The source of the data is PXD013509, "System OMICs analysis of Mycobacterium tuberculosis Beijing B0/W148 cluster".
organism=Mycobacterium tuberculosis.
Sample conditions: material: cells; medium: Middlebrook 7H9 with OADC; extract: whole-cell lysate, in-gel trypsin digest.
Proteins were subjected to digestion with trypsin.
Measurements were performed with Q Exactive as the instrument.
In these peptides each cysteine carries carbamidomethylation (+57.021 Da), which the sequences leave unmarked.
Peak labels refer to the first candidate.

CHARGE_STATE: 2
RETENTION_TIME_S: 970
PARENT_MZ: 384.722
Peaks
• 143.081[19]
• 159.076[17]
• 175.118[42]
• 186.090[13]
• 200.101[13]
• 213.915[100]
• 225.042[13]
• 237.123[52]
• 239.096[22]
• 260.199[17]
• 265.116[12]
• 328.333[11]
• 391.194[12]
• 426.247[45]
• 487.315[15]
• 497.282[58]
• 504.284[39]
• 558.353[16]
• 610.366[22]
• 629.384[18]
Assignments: 175.118 [y1 +R], 426.247 [y4 +GPP], 610.366 [y6 +LA], 159.076 [b2 +SA]
Best hit: SALAGPPR
Assignment confidence: 0.98
Also possible: none found
Elemental formula: C33H57N11O10 | Calculated monoisotopic mass: 767.4290 Da | Matched intensity: 23% | Bonds covered: 3 of 7 | Source protein: Probable inositol 1-monophosphatase ImpA (impA, O53907) | Observed mass: 767.429 Da | Residues the ladder does not order: S1-A2, L3-A4, G5-P7